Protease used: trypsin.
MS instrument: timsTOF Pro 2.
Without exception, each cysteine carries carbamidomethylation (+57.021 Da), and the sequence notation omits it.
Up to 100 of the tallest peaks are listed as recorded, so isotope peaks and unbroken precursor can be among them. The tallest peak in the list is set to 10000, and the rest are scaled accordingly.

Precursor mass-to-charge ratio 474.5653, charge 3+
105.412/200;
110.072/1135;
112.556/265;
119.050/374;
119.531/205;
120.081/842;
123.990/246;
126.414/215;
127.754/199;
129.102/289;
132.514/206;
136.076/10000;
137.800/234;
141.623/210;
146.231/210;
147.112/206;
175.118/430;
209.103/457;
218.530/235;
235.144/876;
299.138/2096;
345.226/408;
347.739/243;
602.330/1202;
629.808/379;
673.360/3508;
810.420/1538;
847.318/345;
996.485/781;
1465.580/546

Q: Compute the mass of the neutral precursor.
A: M = (m/z − 1.00728) × 3 = 1420.674 Da.

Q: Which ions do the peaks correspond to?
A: y(1) 175.118, y(3) 345.226, y(5) 602.330, y(6) 673.360, y(7) 810.420, y(9) 996.485, y(11)^2 629.808, a(2) 299.138, internal-AH 209.103, imm H 110.072, imm Y 136.076

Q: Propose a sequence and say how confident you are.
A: YYVDAHAQELGR (0.99)

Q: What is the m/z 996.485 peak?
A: The peak at m/z 996.485 belongs to y(9), i.e. the last 9 residues (DAHAQELGR), charge 1+.

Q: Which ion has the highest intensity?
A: At m/z 136.076 the ion is imm Y, which denotes the immonium ion of tyrosine.